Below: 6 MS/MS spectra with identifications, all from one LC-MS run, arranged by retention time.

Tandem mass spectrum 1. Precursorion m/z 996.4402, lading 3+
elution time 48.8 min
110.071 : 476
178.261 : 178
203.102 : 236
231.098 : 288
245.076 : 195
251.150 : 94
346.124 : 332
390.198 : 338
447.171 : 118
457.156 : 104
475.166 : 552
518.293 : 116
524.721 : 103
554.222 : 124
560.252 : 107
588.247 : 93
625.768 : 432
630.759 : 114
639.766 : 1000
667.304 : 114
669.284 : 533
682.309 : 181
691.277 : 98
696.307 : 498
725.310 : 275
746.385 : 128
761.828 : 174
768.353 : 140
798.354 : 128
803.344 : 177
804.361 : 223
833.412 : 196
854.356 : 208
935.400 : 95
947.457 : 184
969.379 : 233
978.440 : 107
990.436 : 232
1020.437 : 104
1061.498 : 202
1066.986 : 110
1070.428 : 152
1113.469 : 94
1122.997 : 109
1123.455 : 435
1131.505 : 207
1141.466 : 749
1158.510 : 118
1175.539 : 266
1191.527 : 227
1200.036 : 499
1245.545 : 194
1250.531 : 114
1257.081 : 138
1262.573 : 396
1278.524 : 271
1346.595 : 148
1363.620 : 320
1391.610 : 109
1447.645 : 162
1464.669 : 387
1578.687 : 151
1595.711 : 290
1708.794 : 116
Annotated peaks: 390.198: y3+ +NEK, 518.293: y4+ +K, 746.385: y6+ +NN, 833.412: y7+ +S, 947.457: y8+ +N, 1061.498: y9+ +N, 1175.539: y10+ +N, 1262.573: y11+ +S, 1363.620: y12+ +T, 682.309: y12++, 1464.669: y13+ +T, 1595.711: y14+ +M, 798.354: y14++, 1708.794: y15+ +L, 1066.986: y19++, 1131.505: y20++ +E, 1200.036: y21++ +H, 231.098: b2+ +TE, 346.124: b3+ +D, 475.166: b4+ +E, 588.247: b5+ +I, 725.310: b6+ +H, 854.356: b7+ +E, 969.379: b8+ +D, 1070.428: b9+ +T, 1141.466: b10+ +A, 1278.524: b11+ +H, 639.766: b11++, 1391.610: b12+ +L, 696.307: b12++, 761.828: b13++ +M, 1020.437: b18++, 1158.510: y10-NH3+, 1245.545: y11-NH3+, 1346.595: y12-NH3+, 1447.645: y13-NH3+, 1578.687: y14-NH3+, 1122.997: y20-NH3++, 1191.527: y21-NH3++, 457.156: b4-H2O+, 1123.455: b10-H2O+, 630.759: b11-H2O++, 803.344: b14-H2O++, 203.102: a2+, 447.171: a4+, 560.252: a5+, 1113.469: a10+, 1250.531: a11+, 990.436: p-NH3+++, 245.076: internal ED, 251.150: internal IH, 110.071: imm(H)
Top hit: TEDEIHEDTAHLMTTSNNNSNNKNEK picked at isotope +1
ID confidence: secure
Lower-ranked matches: none in contention

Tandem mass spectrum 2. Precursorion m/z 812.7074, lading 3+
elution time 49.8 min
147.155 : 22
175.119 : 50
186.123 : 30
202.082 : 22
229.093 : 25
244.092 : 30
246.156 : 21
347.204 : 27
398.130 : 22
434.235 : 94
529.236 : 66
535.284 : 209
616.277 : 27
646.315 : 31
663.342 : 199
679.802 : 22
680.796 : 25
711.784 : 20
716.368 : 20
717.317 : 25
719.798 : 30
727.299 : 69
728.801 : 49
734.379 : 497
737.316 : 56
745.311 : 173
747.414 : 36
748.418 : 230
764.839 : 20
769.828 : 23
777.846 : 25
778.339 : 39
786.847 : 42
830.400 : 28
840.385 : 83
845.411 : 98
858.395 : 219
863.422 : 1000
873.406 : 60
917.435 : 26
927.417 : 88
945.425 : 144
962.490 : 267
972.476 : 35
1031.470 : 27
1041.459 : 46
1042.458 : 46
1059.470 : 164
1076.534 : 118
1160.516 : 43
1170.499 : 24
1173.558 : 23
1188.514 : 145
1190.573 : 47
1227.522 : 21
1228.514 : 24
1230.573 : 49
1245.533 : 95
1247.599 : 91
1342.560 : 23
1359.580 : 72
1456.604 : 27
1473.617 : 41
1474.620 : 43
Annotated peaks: 175.119: y1+ +R, 246.156: y2+ +A, 347.204: y3+ +T, 434.235: y4+ +S, 535.284: y5+ +T, 663.342: y6+ +Q, 734.379: y7+ +A, 863.422: y8+ +E, 962.490: y9+ +V, 1076.534: y10+ +N, 1190.573: y11+ +N, 1247.599: y12+ +G, 529.236: b4+, 745.311: b6+ +SE, 858.395: b7+ +L, 945.425: b8+ +S, 1059.470: b9+ +N, 1188.514: b10+ +E, 1245.533: b11+ +G, 1359.580: b12+ +N, 1473.617: b13+ +N, 737.316: b13++, 786.847: b14++ +V, 646.315: y6-NH3+, 716.368: y7-H2O+, 845.411: y8-H2O+, 1173.558: y11-NH3+, 1230.573: y12-NH3+, 727.299: b6-H2O+, 840.385: b7-H2O+, 927.417: b8-H2O+, 1041.459: b9-H2O+, 1170.499: b10-H2O+, 1227.522: b11-H2O+, 1228.514: b11-NH3+, 1342.560: b12-NH3+, 1456.604: b13-NH3+, 728.801: b13-NH3++, 777.846: b14-H2O++, 778.339: b14-NH3++, 717.317: a6+, 830.400: a7+, 917.435: a8+, 1031.470: a9+, 1160.516: a10+, 202.082: internal SN, 229.093: internal NN, 244.092: internal EN, 1042.458: b9-H2O+ isotope, 1474.620: b13+ isotope
Top hit: EENRSELSNEGNNVEAQTSTAR picked at isotope +1
ID confidence: secure
Lower-ranked matches: none in contention

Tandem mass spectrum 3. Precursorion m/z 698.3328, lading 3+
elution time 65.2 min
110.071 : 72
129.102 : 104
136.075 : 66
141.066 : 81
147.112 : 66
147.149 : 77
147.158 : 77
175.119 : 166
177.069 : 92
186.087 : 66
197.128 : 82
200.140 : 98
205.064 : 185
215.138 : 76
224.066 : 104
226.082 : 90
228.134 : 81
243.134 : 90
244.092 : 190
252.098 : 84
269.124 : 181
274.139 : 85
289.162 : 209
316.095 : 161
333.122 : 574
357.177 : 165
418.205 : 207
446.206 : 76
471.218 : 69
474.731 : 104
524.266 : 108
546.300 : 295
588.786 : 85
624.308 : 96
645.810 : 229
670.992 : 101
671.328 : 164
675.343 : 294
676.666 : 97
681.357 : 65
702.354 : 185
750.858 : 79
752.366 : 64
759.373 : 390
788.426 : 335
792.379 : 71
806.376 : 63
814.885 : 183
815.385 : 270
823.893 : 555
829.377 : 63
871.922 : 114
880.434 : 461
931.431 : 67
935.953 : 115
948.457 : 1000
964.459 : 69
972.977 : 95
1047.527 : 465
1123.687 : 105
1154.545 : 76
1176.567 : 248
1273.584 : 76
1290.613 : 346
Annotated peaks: 175.119: y1+ +R, 289.162: y2+ +N, 418.205: y3+ +E, 546.300: y4+ +K, 675.343: y5+ +E, 788.426: y6+ +L, 948.457: y7+ +C[Carbamidomethyl], 474.731: y7++, 1047.527: y8+ +V, 524.266: y8++, 1176.567: y9+ +E, 588.786: y9++, 1290.613: y10+ +N, 645.810: y10++, 702.354: y11++ +L, 759.373: y12++ +N, 823.893: y13++ +E, 880.434: y14++ +I, 972.977: y16++ +GQ, 205.064: b2+ +M[Oxidation]G, 333.122: b3+ +Q, 446.206: b4+ +I, 931.431: y7-NH3+, 1273.584: y10-NH3+, 750.858: y12-NH3++, 814.885: y13-H2O++, 815.385: y13-NH3++, 871.922: y14-NH3++, 935.953: y15-NH3++, 964.459: y16-NH3++, 141.066: b2-CH4SO+, 269.124: b3-CH4SO+, 316.095: b3-NH3+, 829.377: b14-NH3++, 177.069: a2+, 676.666: p-CH4SO+++, 186.087: internal GQ, 200.140: internal NL-CO, 215.138: internal IE-CO, 226.082: internal EN-H2O, 228.134: internal NL, 243.134: internal IE, 244.092: internal EN, 357.177: internal IEN, 471.218: internal ENLN
Top hit: M[Oxidation]GQIENLNEVC[Carbamidomethyl]LEKENR picked at isotope +1
ID confidence: secure
Lower-ranked matches: none in contention

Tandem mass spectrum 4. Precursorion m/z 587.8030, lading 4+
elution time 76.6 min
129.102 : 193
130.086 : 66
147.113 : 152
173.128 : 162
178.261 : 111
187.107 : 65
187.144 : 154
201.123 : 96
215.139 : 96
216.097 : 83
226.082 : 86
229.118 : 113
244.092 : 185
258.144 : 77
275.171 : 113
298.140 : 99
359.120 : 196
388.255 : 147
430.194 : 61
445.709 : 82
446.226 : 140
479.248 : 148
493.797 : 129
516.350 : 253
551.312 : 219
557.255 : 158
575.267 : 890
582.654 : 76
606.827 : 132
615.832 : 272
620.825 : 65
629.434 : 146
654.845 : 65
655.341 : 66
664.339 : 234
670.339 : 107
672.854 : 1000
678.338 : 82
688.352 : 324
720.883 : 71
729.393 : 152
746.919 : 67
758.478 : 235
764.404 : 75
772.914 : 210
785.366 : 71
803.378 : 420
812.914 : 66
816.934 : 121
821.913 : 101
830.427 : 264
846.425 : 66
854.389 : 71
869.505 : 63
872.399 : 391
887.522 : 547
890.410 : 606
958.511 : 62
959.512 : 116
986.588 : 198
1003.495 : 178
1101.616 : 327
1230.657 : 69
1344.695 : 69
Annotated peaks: 147.113: y1+ +K, 275.171: y2+ +Q, 388.255: y3+ +L, 516.350: y4+ +K, 629.434: y5+ +I, 758.478: y6+ +E, 887.522: y7+ +E, 986.588: y8+ +V, 493.797: y8++, 1101.616: y9+ +D, 551.312: y9++, 1230.657: y10+ +E, 615.832: y10++, 1344.695: y11+ +N, 672.854: y11++, 729.393: y12++ +L, 772.914: y13++ +S, 830.427: y14++ +D, 446.226: b4+, 575.267: b5+ +E, 688.352: b6+ +I, 803.378: b7+ +D, 890.410: b8+ +S, 445.709: b8++, 1003.495: b9+ +L, 129.102: y1-H2O+, 130.086: y1-NH3+, 258.144: y2-NH3+, 869.505: y7-H2O+, 606.827: y10-H2O++, 664.339: y11-NH3++, 720.883: y12-NH3++, 764.404: y13-NH3++, 821.913: y14-NH3++, 557.255: b5-H2O+, 670.339: b6-H2O+, 785.366: b7-H2O+, 872.399: b8-H2O+, 173.128: internal SL-CO, 201.123: internal SL, 216.097: internal NE-CO, 226.082: internal NE-H2O, 229.118: internal ID, 244.092: internal NE, 359.120: internal NED, 430.194: internal DSLN
Top hit: KTSEEIDSLNEDVEEIKLQK picked at isotope +1
ID confidence: secure
Lower-ranked matches: none in contention

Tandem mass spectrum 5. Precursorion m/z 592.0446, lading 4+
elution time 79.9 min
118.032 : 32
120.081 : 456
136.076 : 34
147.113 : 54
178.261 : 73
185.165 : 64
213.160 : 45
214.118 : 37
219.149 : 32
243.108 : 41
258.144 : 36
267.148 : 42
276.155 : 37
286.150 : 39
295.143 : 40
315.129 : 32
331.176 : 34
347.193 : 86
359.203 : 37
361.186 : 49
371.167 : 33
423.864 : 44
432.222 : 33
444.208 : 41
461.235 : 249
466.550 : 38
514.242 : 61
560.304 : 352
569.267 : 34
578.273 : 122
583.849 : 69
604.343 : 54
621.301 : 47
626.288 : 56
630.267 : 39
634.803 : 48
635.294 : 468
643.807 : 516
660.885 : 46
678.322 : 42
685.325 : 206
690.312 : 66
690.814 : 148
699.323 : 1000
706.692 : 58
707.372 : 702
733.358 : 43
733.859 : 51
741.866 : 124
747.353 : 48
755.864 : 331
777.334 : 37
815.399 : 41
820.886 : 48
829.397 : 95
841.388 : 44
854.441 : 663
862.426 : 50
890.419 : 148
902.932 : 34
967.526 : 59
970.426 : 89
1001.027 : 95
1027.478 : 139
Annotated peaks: 147.113: y1+ +K, 276.155: y2+ +E, 347.193: y3+ +A, 461.235: y4+ +N, 560.304: y5+ +V, 707.372: y6+ +F, 854.441: y7+ +F, 967.526: y8+ +L, 286.150: b2+ +ER, 630.267: b5+ +PC[Carbamidomethyl]S, 777.334: b6+ +F, 890.419: b7+ +I, 1027.478: b8+ +H, 514.242: b8++, 578.273: b9++ +Q, 635.294: b10++ +N, 423.864: b10+++, 699.323: b11++ +Q, 466.550: b11+++, 755.864: b12++ +L, 829.397: b13++ +F, 902.932: b14++ +F, 258.144: y2-H2O+, 444.208: y4-NH3+, 569.267: b9-H2O++, 626.288: b10-H2O++, 690.312: b11-H2O++, 690.814: b11-NH3++, 747.353: b12-NH3++, 820.886: b13-NH3++, 862.426: a7+, 214.118: internal VN, 243.108: internal QN, 267.148: internal FF-CO, 295.143: internal FF, 315.129: internal NAE, 361.186: internal FVN, 371.167: internal QNQ, 432.222: internal FVNA, 120.081: imm(F)
Top hit: ERPC[Carbamidomethyl]SFIHQNQLFFVNAEK picked at isotope +1
ID confidence: secure
Lower-ranked matches: none in contention

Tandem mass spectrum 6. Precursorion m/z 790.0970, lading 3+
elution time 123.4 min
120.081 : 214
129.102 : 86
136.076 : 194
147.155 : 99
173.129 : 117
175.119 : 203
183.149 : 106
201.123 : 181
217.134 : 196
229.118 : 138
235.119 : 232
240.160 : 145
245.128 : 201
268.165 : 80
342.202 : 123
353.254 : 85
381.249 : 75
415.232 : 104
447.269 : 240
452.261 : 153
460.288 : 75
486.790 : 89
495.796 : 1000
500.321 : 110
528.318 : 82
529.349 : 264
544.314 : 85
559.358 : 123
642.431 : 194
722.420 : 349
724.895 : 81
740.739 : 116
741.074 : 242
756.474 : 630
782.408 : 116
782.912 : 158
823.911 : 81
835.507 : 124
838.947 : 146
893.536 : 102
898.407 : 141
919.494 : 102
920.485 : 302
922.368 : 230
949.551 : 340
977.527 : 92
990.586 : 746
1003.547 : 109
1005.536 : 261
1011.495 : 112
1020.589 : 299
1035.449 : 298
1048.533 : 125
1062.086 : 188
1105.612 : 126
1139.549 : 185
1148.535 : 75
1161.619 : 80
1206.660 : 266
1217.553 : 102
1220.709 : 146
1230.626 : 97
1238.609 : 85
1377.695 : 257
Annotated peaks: 175.119: y1+ +R, 529.349: y5+, 642.431: y6+ +I, 756.474: y7+ +N, 893.536: y8+ +H, 447.269: y8++, 990.586: y9+ +P, 495.796: y9++, 1105.612: y10+ +D, 1206.660: y11+ +T, 724.895: y13++ +EI, 782.408: y14++ +D, 838.947: y15++ +L, 920.485: y16++ +Y, 1005.536: y18++ +GL, 1062.086: y19++ +L, 740.739: y20+++ +P, 245.128: b2+ +FP, 415.232: b4+ +LG, 528.318: b5+ +L, 919.494: b8+ +YLD, 1048.533: b9+ +E, 1161.619: b10+ +I, 1377.695: b12+ +TD, 217.134: a2+, 500.321: a5+, 201.123: internal LD-CO, 229.118: internal LD, 235.119: internal PH, 268.165: internal PLG, 381.249: internal PLGL, 544.314: internal PLGLY, 120.081: imm(F), 136.076: imm(Y), 741.074: y20+++ isotope, 782.912: y14++ isotope
Top hit: FPLGLYLDEITDPHNIGAIIR picked at isotope +1
ID confidence: secure
Lower-ranked matches: none in contention

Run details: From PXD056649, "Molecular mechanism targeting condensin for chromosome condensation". organism=Saccharomyces cerevisiae. Crosslinking mass spectrometry of recombinant budding yeast proteins to map how the shugoshin Sgo1 binds the condensin subunit Ycg1. Full-length Sgo1 with the condensin holo-complex, and an Sgo1 fragment (350-590) with a Ycg1-Brn1 subcomplex, were crosslinked with BS3 or EDC and the crosslinked bands were digested and analysed. Experimental condition: material: recombinant full-length Sgo1 with condensin holo-complex; treatment: BS3 crosslinking; extract: gel band, GluC then trypsin digest. The peptides come from proteins digested with trypsin. Instrument = Orbitrap Fusion Lumos.